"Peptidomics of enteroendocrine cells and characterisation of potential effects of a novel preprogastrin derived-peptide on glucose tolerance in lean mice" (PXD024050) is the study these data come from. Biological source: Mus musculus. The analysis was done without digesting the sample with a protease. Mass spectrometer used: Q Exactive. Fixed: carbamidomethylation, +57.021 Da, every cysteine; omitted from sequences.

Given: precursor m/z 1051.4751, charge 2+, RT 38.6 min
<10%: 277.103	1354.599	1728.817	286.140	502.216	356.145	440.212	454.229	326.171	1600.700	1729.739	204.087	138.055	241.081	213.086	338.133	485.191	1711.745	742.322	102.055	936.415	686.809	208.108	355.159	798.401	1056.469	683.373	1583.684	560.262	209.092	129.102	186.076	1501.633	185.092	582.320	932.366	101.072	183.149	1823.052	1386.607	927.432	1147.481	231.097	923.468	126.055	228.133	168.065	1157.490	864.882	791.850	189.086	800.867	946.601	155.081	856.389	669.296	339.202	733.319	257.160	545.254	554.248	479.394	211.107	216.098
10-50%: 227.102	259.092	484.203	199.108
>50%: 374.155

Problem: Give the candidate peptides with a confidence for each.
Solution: DPIQKTDEETNTEVQPEE (confidence 99%)

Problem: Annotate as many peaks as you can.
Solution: immonium Q (101.072) | immonium E (102.055) | a(2) (185.092) | int(PE-CO) (199.108) | int(PE-H2O) (209.092) | b(2) (213.086) | int(TN) (216.098) | int(PE) (227.102) | int(VQ) (228.133) | int(ET) (231.097) | int(QK) (257.160) | y(2)-H2O (259.092) | y(2) (277.103) | b(3) (326.171) | int(PIQ) (339.202) | int(QPE) (355.159) | y(3)-H2O (356.145) | y(3) (374.155) | b(4) (454.229) | y(4)-H2O (484.203) | y(4)-NH3 (485.191) | y(4) (502.216) | b(5) (582.320) | b(6) (683.373) | b(12)²⁺ (686.809) | b(13)-H2O²⁺ (742.322) | b(14)-H2O²⁺ (791.850) | b(7) (798.401) | b(14)²⁺ (800.867) | b(15)-NH3²⁺ (856.389) | b(8) (927.432) | y(16)-H2O²⁺ (936.415) | b(9) (1056.469) | y(10)-H2O (1157.490) | b(12)-H2O (1354.599) | b(14)-NH3 (1583.684) | b(15)-NH3 (1711.745) | b(15) (1728.817)

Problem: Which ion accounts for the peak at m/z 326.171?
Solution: You are looking at b(3) at m/z 326.171, which corresponds to the first 3 residues (DPI), charge 1+.